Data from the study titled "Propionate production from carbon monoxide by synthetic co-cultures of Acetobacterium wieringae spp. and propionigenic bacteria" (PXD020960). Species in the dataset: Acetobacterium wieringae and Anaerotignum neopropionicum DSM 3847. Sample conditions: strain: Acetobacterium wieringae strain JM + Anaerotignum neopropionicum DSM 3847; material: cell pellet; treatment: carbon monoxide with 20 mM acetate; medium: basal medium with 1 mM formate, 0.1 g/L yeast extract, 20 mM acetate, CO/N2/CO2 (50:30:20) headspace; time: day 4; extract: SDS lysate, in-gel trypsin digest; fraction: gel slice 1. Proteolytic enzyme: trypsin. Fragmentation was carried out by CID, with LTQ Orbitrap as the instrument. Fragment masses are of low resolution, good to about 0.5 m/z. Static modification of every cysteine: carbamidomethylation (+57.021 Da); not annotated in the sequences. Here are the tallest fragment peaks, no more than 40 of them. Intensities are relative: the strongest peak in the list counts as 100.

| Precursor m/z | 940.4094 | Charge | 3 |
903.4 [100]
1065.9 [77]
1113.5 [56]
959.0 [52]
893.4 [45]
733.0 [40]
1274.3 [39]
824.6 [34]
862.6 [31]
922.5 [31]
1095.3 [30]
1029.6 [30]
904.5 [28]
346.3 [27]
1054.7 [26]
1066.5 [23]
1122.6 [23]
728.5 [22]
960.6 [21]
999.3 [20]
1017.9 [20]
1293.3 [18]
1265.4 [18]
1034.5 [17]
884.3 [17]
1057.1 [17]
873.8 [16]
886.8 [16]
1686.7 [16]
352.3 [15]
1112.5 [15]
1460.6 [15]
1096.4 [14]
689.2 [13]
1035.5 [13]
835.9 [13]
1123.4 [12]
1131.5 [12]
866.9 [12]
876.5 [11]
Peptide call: SFLDLLDVMCEEAFDDQCTGSNPR - 60%
Measured neutral mass: 2818.206 Da
Annotation: 903.4 is b8+, 1065.9 is y18++, 1113.5 is y19-H2O++, 959.0 is y16++, 893.4 is y15++ or b15++, 1274.3 is b22++, 1095.3 is b18++, 904.5 is b8+ isotope, 1122.6 is y19++, 999.3 is y17-H2O++, 1293.3 is y22++, 1034.5 is y9+ or b9+, 884.3 is b15-H2O++ or y15-H2O++, 1057.1 is y18-H2O++, 689.2 is b6+, 835.9 is b14++, 1131.5 is y10-H2O+